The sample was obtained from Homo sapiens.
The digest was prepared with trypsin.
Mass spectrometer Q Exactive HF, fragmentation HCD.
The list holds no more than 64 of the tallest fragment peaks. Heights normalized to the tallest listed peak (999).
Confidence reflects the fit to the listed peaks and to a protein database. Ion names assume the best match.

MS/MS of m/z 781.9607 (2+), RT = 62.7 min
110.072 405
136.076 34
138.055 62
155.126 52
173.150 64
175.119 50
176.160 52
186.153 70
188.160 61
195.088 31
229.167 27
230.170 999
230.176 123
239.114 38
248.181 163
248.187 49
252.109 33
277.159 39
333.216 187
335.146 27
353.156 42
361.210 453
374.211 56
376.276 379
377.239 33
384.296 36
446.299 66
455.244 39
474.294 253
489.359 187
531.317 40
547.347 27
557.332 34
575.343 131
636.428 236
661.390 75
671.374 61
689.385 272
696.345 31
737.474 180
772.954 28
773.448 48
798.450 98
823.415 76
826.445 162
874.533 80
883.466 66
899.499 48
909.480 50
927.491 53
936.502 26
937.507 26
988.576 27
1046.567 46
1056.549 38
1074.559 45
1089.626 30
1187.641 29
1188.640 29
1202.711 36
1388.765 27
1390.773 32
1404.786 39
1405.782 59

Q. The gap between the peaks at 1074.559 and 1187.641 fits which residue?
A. The residue matching the gap of 113.082 is leucine or isoleucine (L/I), residue mass 113.084.

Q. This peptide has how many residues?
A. 9 amino acid residues.

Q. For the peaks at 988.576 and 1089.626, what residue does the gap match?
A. Gap of 101.050 observed, consistent with residue mass 101.048 for threonine (T).

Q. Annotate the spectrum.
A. {"110.072": "imm H", "230.170": "cleaved tag", "239.114": "internal-HT", "252.109": "internal-NH", "333.216": "a1", "335.146": "internal-TNH-H2O", "353.156": "internal-TNH", "361.210": "b1", "376.276": "y1", "446.299": "a2", "455.244": "b6-H2O^2+", "474.294": "b2", "489.359": "y2", "547.347": "a3", "557.332": "b3-H2O", "575.343": "b3", "636.428": "y3", "661.390": "a4", "671.374": "b4-H2O", "689.385": "b4", "737.474": "y4", "772.954": "parent-H2O^2+", "773.448": "parent-NH3^2+", "798.450": "a5", "826.445": "b5", "874.533": "y5", "899.499": "a6", "909.480": "b6-H2O", "927.491": "b6", "988.576": "y6", "1046.567": "a7", "1056.549": "b7-H2O", "1074.559": "b7", "1089.626": "y7", "1187.641": "b8", "1188.640": "b8 iso1", "1202.711": "y8"}

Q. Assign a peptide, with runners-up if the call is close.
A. [TMT6plex]-MLTNHTFIK[TMT6plex] (0.99)

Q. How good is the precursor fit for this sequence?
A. Compared with the calculated m/z (781.9601), the error amounts to +0.8 ppm.

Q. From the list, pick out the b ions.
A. b1, b2, b3, b4, b5, b6, b7 and b8.

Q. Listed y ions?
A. y1, y2, y3, y4, y5, y6, y7 and y8.